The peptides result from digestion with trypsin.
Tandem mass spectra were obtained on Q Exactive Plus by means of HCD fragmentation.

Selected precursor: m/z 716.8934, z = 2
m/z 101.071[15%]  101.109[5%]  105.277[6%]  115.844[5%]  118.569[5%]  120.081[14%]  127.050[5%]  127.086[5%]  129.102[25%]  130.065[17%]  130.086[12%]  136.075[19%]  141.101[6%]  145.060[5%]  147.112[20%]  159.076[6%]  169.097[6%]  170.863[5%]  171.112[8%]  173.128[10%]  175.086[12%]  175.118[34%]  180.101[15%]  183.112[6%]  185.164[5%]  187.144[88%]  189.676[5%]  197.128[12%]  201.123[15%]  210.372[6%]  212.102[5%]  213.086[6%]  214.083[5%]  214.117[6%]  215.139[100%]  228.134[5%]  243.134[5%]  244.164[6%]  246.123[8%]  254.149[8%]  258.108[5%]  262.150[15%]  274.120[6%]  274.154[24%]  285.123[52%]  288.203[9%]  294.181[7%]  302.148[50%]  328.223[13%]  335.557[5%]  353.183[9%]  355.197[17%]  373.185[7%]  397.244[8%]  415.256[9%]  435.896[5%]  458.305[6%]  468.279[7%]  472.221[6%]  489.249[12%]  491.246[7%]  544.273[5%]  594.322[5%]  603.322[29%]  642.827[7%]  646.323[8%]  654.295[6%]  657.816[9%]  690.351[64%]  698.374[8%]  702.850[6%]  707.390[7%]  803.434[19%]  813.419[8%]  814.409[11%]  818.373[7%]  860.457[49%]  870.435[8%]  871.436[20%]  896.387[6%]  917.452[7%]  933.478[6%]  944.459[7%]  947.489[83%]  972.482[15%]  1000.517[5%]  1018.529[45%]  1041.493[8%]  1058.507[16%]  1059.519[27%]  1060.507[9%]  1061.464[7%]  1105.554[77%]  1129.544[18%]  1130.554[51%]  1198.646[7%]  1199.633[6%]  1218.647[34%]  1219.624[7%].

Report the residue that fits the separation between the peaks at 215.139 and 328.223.
They sit 113.084 apart, and that matches leucine or isoleucine (L/I) (residue mass 113.084).

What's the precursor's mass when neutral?
1431.772 Da, i.e. (m/z − 1.00728) × 2.

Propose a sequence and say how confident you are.
TLLSASGLSGANVSR 99%

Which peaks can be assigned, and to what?
m/z 175.12: y1
m/z 262.15: y2
m/z 603.32: y6
m/z 690.35: y7
m/z 803.43: y8
m/z 860.46: y9
m/z 947.49: y10
m/z 1018.53: y11
m/z 1105.55: y12
m/z 1218.65: y13
m/z 215.14: b2
m/z 328.22: b3
m/z 415.26: b4
m/z 1000.52: y11-H2O
m/z 544.27: y12-H2O²⁺
m/z 197.13: b2-H2O
m/z 397.24: b4-H2O
m/z 468.28: b5-H2O
m/z 187.14: a2
m/z 127.05: int SG-H2O
m/z 145.06: int SG
m/z 159.08: int SA
m/z 171.11: int GL
m/z 173.13: int LS-CO
m/z 183.11: int LS-H2O
m/z 201.12: int LS
m/z 214.12: int NV

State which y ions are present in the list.
y1, y2, y6, y7, y8, y9, y10, y11, y12 and y13.